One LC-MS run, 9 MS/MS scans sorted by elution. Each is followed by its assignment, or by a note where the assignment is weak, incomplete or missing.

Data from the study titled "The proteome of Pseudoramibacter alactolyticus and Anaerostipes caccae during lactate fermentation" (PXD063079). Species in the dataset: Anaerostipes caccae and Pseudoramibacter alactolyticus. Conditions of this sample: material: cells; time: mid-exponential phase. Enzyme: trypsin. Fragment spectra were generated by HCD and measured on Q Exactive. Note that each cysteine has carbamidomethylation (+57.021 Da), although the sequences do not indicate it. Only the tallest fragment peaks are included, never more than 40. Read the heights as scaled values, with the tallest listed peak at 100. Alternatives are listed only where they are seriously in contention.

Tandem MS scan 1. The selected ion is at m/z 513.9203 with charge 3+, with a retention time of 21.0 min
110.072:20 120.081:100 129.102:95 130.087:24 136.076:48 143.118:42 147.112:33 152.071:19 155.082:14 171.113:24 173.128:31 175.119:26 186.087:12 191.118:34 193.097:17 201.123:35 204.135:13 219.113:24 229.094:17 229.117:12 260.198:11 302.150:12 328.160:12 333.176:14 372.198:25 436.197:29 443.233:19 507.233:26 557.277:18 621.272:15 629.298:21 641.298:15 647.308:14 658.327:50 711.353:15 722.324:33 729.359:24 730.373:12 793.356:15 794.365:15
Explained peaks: 120.081 imm. F; 658.327 y(7)-CH4SO; 191.118 a(2); 722.324 y(7); 436.197 y(4); 507.233 y(5); 175.119 y(1); 372.198 y(4)-CH4SO; 219.113 b(2); 729.359 b(8)-NH3; 629.298 b(7)-H2O; 443.233 y(5)-CH4SO; 557.277 y(6)-CH4SO; 229.094 internal-GGN; 794.365 y(8) 13C; 621.272 y(6); 793.356 y(8); 647.308 b(7); 186.087 internal-AGG; 302.150 b(3)-H2O; 328.160 internal-VGGN
Assignment: FATVGGNVATNAGGM[Oxidation]R with an M+1 precursor
Chance of being right: 0.99
Next best: n/a
Share of listed intensity explained: 52%
Bonds covered: 8 of 15
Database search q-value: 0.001
Protein: Glycolate oxidase, subunit GlcD (ANACAC_01345, B0MCQ3)
Residues: 144-159
Order not fixed by the main ion series: F1-A2, T3-N7, G13-M15

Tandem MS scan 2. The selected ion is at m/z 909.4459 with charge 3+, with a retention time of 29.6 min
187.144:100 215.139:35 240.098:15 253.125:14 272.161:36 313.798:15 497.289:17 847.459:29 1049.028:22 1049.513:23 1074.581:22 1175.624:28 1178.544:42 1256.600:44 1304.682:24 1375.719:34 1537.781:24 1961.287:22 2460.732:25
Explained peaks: 187.144 a(2); 1256.600 y(23)++; 1178.544 y(21)++; 272.161 b(3); 215.139 b(2); 1375.719 y(12); 847.459 y(7); 1175.624 y(10); 1304.682 y(11); 1049.513 y(19)++; 1074.581 y(9)
Assignment: TIGVEEGTSNAEYAQ[Deamidated]TNLSEENKIK
Chance of being right: 0.50
Next best: TIGVEEGTSN[Deamidated]AEYAQTNLSEENKIK (prob. 0.35)
Protein: ABC transporter, substrate-binding protein, family 3 (ANACAC_03612, B0MJ07)
Residues: 165-189

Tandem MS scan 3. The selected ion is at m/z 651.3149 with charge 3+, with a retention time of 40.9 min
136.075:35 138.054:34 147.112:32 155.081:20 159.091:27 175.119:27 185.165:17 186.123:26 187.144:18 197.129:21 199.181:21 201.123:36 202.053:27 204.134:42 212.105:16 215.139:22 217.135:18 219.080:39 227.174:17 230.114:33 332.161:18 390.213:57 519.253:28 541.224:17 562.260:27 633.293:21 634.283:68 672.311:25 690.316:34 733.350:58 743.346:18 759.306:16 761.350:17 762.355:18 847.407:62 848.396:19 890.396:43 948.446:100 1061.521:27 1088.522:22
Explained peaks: 948.446 y(8); 634.283 y(5); 847.407 y(7); 733.350 y(6); 390.213 y(3); 890.396 b(9); 204.134 y(2); 219.080 b(2); 690.316 b(7); 147.112 y(1); 519.253 y(4); 159.091 imm. W; 562.260 b(5); 1061.521 y(9); 186.123 y(2)-H2O; 672.311 b(7)-H2O; 215.139 internal-IT; 633.293 b(6); 197.129 internal-IT-H2O; 155.081 b(2)-CH4SO; 187.144 internal-IT-CO; 743.346 b(8)-H2O; 762.355 b(8) 13C; 332.161 b(3); 761.350 b(8)
Assignment: AM[Oxidation]ITEAGAEITNVDEWGK with an M+1 precursor
Chance of being right: 0.99
Next best: n/a
Share of listed intensity explained: 71%
Bonds covered: 15 of 17
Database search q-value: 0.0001
Protein: Small ribosomal subunit protein bS6 (rpsF, B0MFR1)
Residues: 46-63
Order not fixed by the main ion series: A1-M2, T4-E5

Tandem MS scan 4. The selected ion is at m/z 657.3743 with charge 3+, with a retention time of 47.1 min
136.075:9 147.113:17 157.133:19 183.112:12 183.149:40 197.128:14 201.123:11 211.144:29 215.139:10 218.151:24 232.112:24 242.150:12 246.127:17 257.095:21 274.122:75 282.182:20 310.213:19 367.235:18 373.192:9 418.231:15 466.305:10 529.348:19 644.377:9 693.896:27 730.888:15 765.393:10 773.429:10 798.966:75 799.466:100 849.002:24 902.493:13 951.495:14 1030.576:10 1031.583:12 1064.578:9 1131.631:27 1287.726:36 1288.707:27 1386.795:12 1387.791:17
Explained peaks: 799.466 y(15)++ 13C; 274.122 b(2); 798.966 y(15)++; 183.149 internal-PI-CO; 1287.726 y(12); 211.144 internal-PI; 1131.631 y(10); 693.896 y(13)++; 218.151 y(2); 310.213 internal-VPI; 367.235 internal-PIVG; 1387.791 y(13) 13C; 246.127 a(2); 147.113 y(1); 418.231 y(4); 197.128 internal-VP; 902.493 y(8); 1031.583 y(9) 13C; 1386.795 y(13); 201.123 y(2)-NH3; 1030.576 y(9); 466.305 internal-PIVGV; 773.429 y(7); 373.192 b(3)
Assignment: ICVPIVGVTKEEIIAEAK with an M+1 precursor
Chance of being right: 0.99
Next best: n/a
Share of listed intensity explained: 71%
Bonds covered: 11 of 17
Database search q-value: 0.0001
Protein: 3-dehydroquinate dehydratase (aroD, B0MDV6)
Residues: 18-35
Order not fixed by the main ion series: I1-C2, P4-I5, G7-V8, E12-I14, A15-E16

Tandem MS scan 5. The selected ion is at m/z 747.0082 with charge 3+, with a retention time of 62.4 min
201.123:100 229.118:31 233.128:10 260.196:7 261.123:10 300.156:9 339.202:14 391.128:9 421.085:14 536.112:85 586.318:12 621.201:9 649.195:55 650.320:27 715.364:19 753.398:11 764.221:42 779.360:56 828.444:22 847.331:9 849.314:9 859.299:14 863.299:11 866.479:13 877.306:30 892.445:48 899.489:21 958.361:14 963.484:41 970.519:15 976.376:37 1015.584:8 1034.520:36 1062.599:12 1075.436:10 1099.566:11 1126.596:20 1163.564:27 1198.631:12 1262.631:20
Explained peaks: 779.360 y(6); 892.445 y(7); 963.484 y(8); 1034.520 y(9); 650.320 y(5); 1163.564 y(10); 828.444 y(7)-CH4SO; 899.489 y(8)-CH4SO; 1262.631 y(11); 715.364 y(6)-CH4SO; 970.519 y(9)-CH4SO; 1198.631 y(11)-CH4SO; 586.318 y(5)-CH4SO; 1099.566 y(10)-CH4SO; 300.156 internal-VEA; 391.128 internal-ENM[Oxidation]; 260.196 y(2)
Assignment: ICTDCDLVVEAAIENM[Oxidation]EIK
Chance of being right: 0.90
Next best: n/a
Share of listed intensity explained: 41%
Bonds covered: 8 of 18
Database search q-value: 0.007
Protein: 3-hydroxybutyryl-CoA dehydrogenase (ANACAC_00254, B0M9N2)
Residues: 76-94
Order not fixed by the main ion series: I1-V8, N15-E17, I18-K19

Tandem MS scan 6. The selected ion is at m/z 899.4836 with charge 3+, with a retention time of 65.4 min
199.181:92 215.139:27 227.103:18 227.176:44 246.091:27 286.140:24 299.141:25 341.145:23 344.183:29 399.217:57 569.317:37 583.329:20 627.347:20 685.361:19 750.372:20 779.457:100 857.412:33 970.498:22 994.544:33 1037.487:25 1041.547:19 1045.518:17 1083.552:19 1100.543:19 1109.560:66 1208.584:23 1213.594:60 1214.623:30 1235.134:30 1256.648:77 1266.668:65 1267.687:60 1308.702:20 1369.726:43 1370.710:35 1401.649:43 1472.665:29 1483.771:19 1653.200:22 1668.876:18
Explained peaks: 779.457 y(7); 199.181 a(2); 1256.648 y(11); 1109.560 y(10); 227.176 b(2); 1369.726 y(12); 569.317 y(5); 994.544 y(9); 1235.134 y(23)++; 215.139 internal-LT; 286.140 internal-IN[Deamidated]G; 1308.702 b(13)-H2O; 1083.552 y(20)-H2O++; 685.361 y(12)++; 1668.876 y(15)
Assignment: LIN[Deamidated]GLLTATEGEILFDSQPLGIHSR with an M+1 precursor
Chance of being right: 0.90
Next best: n/a
Share of listed intensity explained: 46%
Bonds covered: 8 of 24
Protein: ABC transporter, ATP-binding protein (ANACAC_00926, B0MBY3)
Residues: 54-78
Order not fixed by the main ion series: N3-E10, G11-I13, S17-Q18, P19-L20, G21-R25

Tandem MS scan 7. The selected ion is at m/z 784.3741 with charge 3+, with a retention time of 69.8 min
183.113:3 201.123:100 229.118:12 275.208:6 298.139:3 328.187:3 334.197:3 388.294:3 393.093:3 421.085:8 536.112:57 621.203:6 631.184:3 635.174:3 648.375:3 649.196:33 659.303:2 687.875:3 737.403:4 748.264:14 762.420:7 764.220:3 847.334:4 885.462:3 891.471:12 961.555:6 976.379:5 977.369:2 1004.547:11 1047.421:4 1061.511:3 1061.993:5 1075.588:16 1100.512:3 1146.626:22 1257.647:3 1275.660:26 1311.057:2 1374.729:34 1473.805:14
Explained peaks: 1374.729 y(12); 1275.660 y(11); 1146.626 y(10); 1075.588 y(9); 1473.805 y(13); 891.471 y(7); 1004.547 y(8); 762.420 y(6); 275.208 y(2); 737.403 y(13)++; 328.187 internal-DLV; 388.294 y(3); 687.875 y(12)++; 1257.647 y(11)-H2O; 648.375 y(5)
Assignment: ICTDCDLVVEAAIENMEIKK
Chance of being right: 0.90
Next best: n/a
Share of listed intensity explained: 36%
Bonds covered: 11 of 19
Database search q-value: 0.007
Protein: 3-hydroxybutyryl-CoA dehydrogenase (ANACAC_00254, B0M9N2)
Residues: 76-95
Order not fixed by the main ion series: I1-L7, M16-E17

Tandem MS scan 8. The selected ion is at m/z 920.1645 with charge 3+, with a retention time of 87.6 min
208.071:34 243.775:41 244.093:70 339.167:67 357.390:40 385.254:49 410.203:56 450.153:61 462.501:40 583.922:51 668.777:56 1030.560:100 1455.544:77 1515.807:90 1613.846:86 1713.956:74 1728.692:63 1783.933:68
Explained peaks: 1030.560 y(19)++; 1515.807 y(14); 1713.956 y(16); 244.093 b(2); 339.167 b(3)-H2O; 410.203 b(4)-H2O; 385.254 y(3)
Assignment: ENLAASIFQAVVN[Deamidated]QTISGLACGKPIR
Chance of being right: 0.40
Next best: ENLAASIFQAVVNQ[Deamidated]TISGLACGKPIR (prob. 0.15)
The peaks do not settle the modification site.

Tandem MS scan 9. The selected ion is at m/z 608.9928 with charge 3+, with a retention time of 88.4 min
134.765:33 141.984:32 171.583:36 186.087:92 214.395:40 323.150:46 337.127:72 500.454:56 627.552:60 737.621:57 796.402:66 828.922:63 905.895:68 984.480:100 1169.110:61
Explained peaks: 984.480 y(8); 186.087 b(2); 796.402 y(6)
Assignment: ANIVSEILSTMQNLYK with an M+1 precursor
Chance of being right: 0.60
Next best: n/a